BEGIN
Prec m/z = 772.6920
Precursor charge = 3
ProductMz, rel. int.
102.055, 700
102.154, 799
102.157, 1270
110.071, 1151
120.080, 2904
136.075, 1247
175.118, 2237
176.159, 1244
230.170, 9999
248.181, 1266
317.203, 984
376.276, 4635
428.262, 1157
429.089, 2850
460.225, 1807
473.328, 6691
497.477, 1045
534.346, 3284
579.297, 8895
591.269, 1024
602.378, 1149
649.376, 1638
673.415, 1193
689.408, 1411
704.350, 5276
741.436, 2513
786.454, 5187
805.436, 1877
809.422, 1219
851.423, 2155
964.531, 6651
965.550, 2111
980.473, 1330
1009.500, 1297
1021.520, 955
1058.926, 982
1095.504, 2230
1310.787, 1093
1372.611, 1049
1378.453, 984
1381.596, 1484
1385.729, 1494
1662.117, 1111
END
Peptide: (tmt)-DDMIFEDC(cam)GSMPSEPK(tmt) (99%)
Mods: a TMT 6/10/11-plex tag on the N-terminus, carbamidomethylation on C8 and a TMT 6/10/11-plex tag on K16
Chemical formula: C92[13C]8H156N20[15N]2O34S3
Error: +0.7 ppm
Intensity explained: 48%
Bond coverage: 11 of 15
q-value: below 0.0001
Protein match: Sodium/potassium-transporting ATPase subunit beta-1 (Atp1b1, P07340)
Position in protein: 119-134
Observed mass: 2315.054 Da
Residues whose order the peaks leave open: D1-D2, C8-M11
Annotated peaks: 102.055 [imm E]; 120.080 [imm F]; 230.170 [cleaved tag]; 317.203 [a1]; 376.276 [y1]; 460.225 [b2]; 473.328 [y2]; 591.269 [b3]; 602.378 [y3]; 689.408 [y4]; 704.350 [b4]; 786.454 [y5]; 851.423 [b5]; 980.473 [b6]; 1095.504 [b7]; 1381.596 [b10-H2O]

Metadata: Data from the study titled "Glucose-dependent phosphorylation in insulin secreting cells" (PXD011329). Sample from Rattus norvegicus. The sample: strain: INS-1E; material: cell lysate; medium: Krebs-Ringer bicarbonate HEPES buffer; multiplexed conditions: high glucose 16.7 mM and low glucose 2.5 mM at 5, 30 and 60 min. Digestion protease: trypsin. The mass spectrometer was LTQ Orbitrap Elite.